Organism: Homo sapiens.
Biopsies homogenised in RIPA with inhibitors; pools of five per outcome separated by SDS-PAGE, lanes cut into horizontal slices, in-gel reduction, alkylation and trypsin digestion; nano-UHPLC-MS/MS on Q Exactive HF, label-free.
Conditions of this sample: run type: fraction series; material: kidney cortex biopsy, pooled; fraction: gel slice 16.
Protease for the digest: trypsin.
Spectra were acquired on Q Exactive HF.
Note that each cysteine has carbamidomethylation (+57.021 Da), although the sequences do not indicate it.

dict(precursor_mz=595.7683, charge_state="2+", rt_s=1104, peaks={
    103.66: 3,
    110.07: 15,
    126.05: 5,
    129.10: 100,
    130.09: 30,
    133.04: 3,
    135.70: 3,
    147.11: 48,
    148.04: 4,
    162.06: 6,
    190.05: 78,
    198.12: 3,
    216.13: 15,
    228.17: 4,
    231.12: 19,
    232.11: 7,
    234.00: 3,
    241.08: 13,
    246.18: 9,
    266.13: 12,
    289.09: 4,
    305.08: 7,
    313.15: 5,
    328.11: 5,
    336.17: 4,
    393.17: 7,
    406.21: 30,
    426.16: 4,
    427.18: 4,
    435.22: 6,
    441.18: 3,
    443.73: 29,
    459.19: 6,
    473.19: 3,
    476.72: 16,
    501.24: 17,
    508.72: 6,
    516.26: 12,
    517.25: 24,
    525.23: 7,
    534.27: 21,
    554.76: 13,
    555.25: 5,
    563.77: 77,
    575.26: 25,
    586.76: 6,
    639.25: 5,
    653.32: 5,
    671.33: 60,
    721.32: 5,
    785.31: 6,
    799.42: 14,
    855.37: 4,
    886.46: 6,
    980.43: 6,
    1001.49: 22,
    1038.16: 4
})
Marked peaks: 110.07 = H immonium; 129.10 = y1-H2O; 130.09 = y1-NH3; 133.04 = C(cam) immonium; 147.11 = y1; 162.06 = a1; 190.05 = b1; 198.12 = int. SK-H2O; 216.13 = int. SK; 228.17 = y2-H2O; 241.08 = b2-CH4SO; 246.18 = y2; 266.13 = int. HQ; 289.09 = int. QC; 305.08 = b2; 328.11 = b3-CH4SO; 336.17 = y5²⁺; 393.17 = b6²⁺; 406.21 = y3; 426.16 = int. HQC; 435.22 = y7-NH3²⁺; 443.73 = y7²⁺; 473.19 = b7²⁺; 501.24 = y8²⁺; 516.26 = y4-H2O; 517.25 = y4-NH3; 525.23 = int. HQCV; 534.27 = y4; 563.77 = precursor-CH4SO²⁺; 586.76 = precursor-H2O²⁺; 639.25 = b5-H2O; 671.33 = y5; 799.42 = y6; 886.46 = y7; 980.43 = b8-CH4SO; 1001.49 = y8
Top hit: (+42.01)-M(+15.99)DSKHQCVK
Posterior probability: 99%
Mods: acetylation on the N-terminus and oxidation on M1
Molecular formula: C47H79N15O17S2
Calculated monoisotopic mass: 1189.5220 Da
Precursor error: +0.1 ppm
Matched intensity: 83%
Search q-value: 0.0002
Protein: Aldo-keto reductase family 1 member C3 (AKR1C3, P42330)
Precursor neutral mass: 1189.522 Da
Order not fixed by the main ion series: none